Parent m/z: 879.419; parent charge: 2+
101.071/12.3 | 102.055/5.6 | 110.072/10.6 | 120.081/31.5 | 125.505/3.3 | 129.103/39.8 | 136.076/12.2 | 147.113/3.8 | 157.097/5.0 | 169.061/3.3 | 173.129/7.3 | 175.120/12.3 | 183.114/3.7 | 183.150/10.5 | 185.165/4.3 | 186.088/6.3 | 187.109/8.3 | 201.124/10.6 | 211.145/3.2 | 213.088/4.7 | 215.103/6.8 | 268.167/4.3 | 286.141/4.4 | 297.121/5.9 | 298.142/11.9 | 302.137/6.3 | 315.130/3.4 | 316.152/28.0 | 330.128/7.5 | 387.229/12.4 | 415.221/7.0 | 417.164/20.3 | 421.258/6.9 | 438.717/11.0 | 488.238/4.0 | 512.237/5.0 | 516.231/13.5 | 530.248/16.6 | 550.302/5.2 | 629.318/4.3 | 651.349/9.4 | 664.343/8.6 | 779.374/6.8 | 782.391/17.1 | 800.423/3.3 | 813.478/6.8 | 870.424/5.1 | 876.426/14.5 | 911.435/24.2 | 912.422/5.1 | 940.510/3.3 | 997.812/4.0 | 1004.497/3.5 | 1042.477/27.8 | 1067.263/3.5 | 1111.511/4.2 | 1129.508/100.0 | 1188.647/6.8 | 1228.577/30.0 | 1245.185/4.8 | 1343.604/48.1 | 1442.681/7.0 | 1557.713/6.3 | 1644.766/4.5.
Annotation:
y9 1129.508
y11 1343.604
F immonium 120.081
y10 1228.577
b3 316.152
y8 1042.477
y7 911.435
SDVD internal 417.164
y6 782.391
b5 530.248
a4 387.229
y1 175.120
b3-H2O 298.142
b2 201.124
y5 651.349
VS internal 187.109
a2 173.129
y12 1442.681
b4 415.221
y3 421.258
DV internal 215.103
y13 1557.713
SDV internal 302.137
E immonium 102.055
y4 550.302
b5-H2O 512.237
b6 629.318
b2-H2O 183.114
Candidates:
1. ISDVDVSMEMTEFVR | probable
Formula: C74H120N18O27S2
Theoretical neutral mass: 1756.8012 Da
Source protein: Flagellin (DVU_2082, Q72AB5)
Position in protein: 255-269
Organism: Nitratidesulfovibrio vulgaris
Stretches of unproven order: I1-S2, F13-V14

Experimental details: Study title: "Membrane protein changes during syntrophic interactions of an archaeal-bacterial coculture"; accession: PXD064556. The study's record names Nitratidesulfovibrio vulgaris str. Hildenborough and Methanococcus maripaludis S2. Experimental condition: material: whole cells; medium: CCMA medium, anaerobic, 37 °C; time: stationary phase. Protein cleavage by trypsin. Spectra were recorded on Orbitrap Exploris 480 using HCD fragmentation.